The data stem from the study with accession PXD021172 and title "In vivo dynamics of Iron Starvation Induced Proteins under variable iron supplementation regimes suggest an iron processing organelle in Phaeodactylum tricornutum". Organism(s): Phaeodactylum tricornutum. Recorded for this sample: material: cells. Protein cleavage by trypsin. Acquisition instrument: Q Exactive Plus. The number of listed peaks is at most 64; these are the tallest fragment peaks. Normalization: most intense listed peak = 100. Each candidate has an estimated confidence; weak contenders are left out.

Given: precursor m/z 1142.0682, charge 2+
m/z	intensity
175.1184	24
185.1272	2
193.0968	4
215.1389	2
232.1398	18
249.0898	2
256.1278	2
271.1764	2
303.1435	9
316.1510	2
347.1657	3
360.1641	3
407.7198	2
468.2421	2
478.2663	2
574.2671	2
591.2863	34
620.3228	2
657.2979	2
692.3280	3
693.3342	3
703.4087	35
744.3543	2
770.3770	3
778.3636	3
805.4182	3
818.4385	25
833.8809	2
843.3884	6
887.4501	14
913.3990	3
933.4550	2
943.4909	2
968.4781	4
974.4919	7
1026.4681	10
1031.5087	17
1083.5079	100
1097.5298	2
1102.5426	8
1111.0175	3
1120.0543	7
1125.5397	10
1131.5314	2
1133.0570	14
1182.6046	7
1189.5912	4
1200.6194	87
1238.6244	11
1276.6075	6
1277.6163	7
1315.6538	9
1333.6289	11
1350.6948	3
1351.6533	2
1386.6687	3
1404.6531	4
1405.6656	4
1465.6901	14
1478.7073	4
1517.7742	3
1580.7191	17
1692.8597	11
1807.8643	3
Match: [+57.0215]-YRVDTLYDGPLDDATATAIR
P(correct): 0.65
Measured neutral mass: 2282.122 Da
Fragment matches: y1 175.12, internal-AI 185.13, a1 193.10, internal-TL 215.14, y2-NH3 271.18, internal-VDT 316.15, b2-NH3 360.16, b4 591.29, b5 692.33, y7 703.41, b6 805.42, y8 818.44, y9 933.46, b7 968.48, b8 1083.51, precursor-H2O 2+ 1133.06, y12-H2O 1182.60, y12 1200.62, y13 1315.65, b11-NH3 1333.63, b12 1465.69, y14 1478.71, b13 1580.72, y17 1807.86